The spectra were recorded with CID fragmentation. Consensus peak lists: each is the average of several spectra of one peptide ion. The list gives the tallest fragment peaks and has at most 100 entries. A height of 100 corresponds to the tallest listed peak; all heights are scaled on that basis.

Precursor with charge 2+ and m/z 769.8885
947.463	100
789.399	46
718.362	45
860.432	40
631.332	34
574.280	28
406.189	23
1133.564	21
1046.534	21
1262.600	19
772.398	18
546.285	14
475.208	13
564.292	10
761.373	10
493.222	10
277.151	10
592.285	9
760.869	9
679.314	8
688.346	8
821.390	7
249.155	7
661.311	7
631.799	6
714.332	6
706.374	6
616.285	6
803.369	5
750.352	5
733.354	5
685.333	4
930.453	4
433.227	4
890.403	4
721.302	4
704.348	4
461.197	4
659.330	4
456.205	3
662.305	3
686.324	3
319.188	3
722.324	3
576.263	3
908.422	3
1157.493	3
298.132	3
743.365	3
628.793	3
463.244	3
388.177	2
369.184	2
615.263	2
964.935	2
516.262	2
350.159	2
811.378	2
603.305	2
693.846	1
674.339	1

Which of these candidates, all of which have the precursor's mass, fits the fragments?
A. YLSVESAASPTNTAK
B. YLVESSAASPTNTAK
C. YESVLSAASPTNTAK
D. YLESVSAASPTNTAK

Option D.

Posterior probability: 99%
Peak assignments:
| m/z | ion |
|---|---|
| 319.19 | y3 |
| 433.23 | y4 |
| 631.33 | y6 |
| 718.36 | y7 |
| 789.40 | y8 |
| 860.43 | y9 |
| 947.46 | y10 |
| 1046.53 | y11 |
| 1133.56 | y12 |
| 1262.60 | y13 |
| 631.80 | y13++ |
| 688.35 | y14++ |
| 277.15 | b2 |
| 406.19 | b3 |
| 493.22 | b4 |
| 592.29 | b5 |
| 679.31 | b6 |
| 750.35 | b7 |
| 821.39 | b8 |
| 908.42 | b9 |
| 516.26 | y5-H2O |
| 930.45 | y10-NH3 |
| 388.18 | b3-H2O |
| 475.21 | b4-H2O |
| 574.28 | b5-H2O |
| 661.31 | b6-H2O |
| 803.37 | b8-H2O |
| 890.40 | b9-H2O |
| 249.16 | a2 |
| 564.29 | a5 |
| 760.87 | p-H2O++ |
| 761.37 | p-NH3++ |
| 662.31 | b6-H2O isotope |